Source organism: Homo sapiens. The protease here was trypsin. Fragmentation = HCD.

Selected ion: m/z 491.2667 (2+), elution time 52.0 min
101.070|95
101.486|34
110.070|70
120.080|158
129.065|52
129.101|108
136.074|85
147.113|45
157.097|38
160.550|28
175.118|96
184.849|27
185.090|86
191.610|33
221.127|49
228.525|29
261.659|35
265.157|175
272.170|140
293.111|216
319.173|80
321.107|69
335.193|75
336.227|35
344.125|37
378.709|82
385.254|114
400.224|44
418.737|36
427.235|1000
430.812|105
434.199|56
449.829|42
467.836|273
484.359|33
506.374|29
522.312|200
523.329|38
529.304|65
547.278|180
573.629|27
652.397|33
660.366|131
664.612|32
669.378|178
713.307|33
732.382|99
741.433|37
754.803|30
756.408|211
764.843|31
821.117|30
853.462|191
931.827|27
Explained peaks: 175.118 y(1), 272.170 y(2), 385.254 y(3), 522.312 y(4), 261.659 y(4)^2, 669.378 y(5), 335.193 y(5)^2, 756.408 y(6), 378.709 y(6)^2, 853.462 y(7), 427.235 y(7)^2, 129.065 b(2), 101.070 a(2), 157.097 internal-PS-CO, 185.090 internal-PS, 110.070 imm(H), 120.080 imm(F)
Call: GAPSFHLPR
Match confidence: 99%
PTMs: none
Calculated monoisotopic mass: 980.5192 Da
Error: -0.4 ppm
Matched intensity: 53%
Bond coverage: 7 of 8
Residues whose order the peaks leave open: G1-A2